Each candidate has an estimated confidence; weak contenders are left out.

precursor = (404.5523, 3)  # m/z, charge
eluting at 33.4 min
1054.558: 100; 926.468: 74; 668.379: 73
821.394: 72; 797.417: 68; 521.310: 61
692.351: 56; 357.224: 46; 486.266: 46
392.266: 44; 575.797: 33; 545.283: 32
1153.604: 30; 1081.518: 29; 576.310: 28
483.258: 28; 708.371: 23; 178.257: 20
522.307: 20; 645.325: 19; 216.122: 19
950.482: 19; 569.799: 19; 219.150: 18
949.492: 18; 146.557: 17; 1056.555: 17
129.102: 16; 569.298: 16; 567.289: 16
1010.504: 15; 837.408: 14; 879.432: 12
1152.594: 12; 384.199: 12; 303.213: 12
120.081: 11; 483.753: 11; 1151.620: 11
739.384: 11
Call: FVKEFEEKR
Est. probability: 99%
Chemical formula: C56H86N14O16
Monoisotopic mass: 1210.6346 Da
Explained intensity: 66%
Backbone bonds with an ion: 7 of 8
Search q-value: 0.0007
Protein: Biogenesis of lysosome-related organelles complex 1 subunit 5 (BLOC1S5, Q8TDH9)
Position in protein: 60-68
Species: Homo sapiens
Precursor neutral mass: 1210.635 Da
Residues the ladder does not order: F1-V2
Annotated peaks: 303.21 = y2, 708.37 = y5, 837.41 = y6, 483.26 = y7++, 545.28 = z4, 692.35 = z5, 821.39 = z6, 949.49 = z7, 392.27 = c3, 521.31 = c4, 668.38 = c5, 797.42 = c6, 926.47 = c7, 1054.56 = c8, 357.22 = b3-H2O, 486.27 = b4-H2O, 219.15 = a2, 120.08 = imm. F

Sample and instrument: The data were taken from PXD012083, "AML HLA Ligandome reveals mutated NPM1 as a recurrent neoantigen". Material from Homo sapiens was analysed. Sample details: clinical group: acute myeloid leukemia; extract: HLA-bound peptides (immunoprecipitation). Note that the peptides were measured with no protease digestion. Frag. method: EThcD.